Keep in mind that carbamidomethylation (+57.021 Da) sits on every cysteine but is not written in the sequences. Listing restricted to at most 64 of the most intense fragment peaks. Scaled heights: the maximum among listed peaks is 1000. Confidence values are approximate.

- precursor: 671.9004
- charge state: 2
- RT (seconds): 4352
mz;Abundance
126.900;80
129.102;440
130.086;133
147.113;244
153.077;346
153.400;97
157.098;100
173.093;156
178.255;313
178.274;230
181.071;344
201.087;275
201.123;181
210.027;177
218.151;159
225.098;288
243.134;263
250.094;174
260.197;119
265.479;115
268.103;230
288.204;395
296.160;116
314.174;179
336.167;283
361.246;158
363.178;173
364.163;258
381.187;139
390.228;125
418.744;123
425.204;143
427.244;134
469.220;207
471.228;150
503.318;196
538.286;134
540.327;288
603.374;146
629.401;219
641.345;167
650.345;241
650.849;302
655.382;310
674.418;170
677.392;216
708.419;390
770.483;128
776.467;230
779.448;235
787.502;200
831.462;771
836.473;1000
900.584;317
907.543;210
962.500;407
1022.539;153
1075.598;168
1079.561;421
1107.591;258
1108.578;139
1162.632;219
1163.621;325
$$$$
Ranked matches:
1. EALELLK(carb)TAIAK (90%)
PTMs: carbamylation on K7 | Chemical formula: C60H107N15O19 | Theoretical neutral mass: 1341.7868 Da | Bonds covered: 8 of 11 | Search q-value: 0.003 | Organism: Mus musculus | Residues whose order the peaks leave open: E1-A2, T8-I10
Peak labels:
y1-H2O: 129.102
y1-NH3: 130.086
y1: 147.113
a2: 173.093
b2: 201.087
y2-NH3: 201.123
y2: 218.151
b3-H2O: 296.160
b3: 314.174
b4-H2O: 425.204
y5: 503.318
b5-H2O: 538.286
y6: 674.418
y7-NH3: 770.483
y7: 787.502
y8: 900.584

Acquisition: Taxonomy: Mus musculus. Experimental condition: material: liver; time: adult; extract: 80S ribosome (monosome) proteins. The enzyme used for digestion was trypsin. For these measurements the instrument was Orbitrap Fusion Lumos and fragmentation was done by HCD.